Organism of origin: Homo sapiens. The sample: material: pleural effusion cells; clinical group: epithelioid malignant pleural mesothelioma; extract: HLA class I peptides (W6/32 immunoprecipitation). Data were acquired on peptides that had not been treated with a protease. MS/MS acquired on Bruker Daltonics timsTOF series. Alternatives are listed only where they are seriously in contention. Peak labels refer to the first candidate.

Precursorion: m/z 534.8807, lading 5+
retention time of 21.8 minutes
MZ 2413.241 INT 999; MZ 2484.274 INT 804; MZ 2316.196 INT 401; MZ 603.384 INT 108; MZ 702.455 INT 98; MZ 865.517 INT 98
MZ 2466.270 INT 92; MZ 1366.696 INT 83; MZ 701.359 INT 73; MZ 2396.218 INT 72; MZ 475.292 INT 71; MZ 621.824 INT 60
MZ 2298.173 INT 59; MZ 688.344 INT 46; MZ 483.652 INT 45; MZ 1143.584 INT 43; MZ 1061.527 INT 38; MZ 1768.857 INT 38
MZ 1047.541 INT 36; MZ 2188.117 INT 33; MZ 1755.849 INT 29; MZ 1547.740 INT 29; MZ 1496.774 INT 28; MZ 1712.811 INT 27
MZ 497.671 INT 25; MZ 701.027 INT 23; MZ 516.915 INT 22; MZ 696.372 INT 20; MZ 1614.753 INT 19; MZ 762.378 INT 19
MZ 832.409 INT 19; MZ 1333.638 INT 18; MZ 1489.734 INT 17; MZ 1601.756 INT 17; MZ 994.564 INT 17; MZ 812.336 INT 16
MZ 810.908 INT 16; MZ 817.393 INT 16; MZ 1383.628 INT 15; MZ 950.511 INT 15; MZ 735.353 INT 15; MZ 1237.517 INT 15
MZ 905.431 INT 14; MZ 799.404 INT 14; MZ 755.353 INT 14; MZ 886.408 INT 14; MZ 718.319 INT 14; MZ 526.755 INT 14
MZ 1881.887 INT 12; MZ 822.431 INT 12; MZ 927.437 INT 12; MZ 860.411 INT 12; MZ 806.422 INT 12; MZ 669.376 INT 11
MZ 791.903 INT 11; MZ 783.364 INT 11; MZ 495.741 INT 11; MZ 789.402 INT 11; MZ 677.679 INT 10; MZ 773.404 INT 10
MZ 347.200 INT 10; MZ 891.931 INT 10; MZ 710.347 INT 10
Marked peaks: {"y4": 475.292, "y5": 603.384, "y6": 702.455, "y7": 865.517, "y8": 994.564, "y11": 1366.696, "y17+++": 701.027, "y19": 2316.196, "y20": 2413.241, "y21": 2484.274, "y19-H2O": 2298.173, "y20-NH3": 2396.218, "y21-H2O": 2466.270}
Hits: {"SVAPSKAREYSKEGWEYVKARTK": "90%"}
Modified residues: none; Elemental formula: C119H188N34O36; Theoretical neutral mass: 2669.3925 Da; Precursor error: -9.5 ppm; Share of listed intensity explained: 73%; Backbone bonds with an ion: 10 of 22; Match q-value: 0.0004; Taxon: Homo sapiens; Stretches of unproven order: S1-V2, S5-K6, A7-K12, E13-W15, A20-K23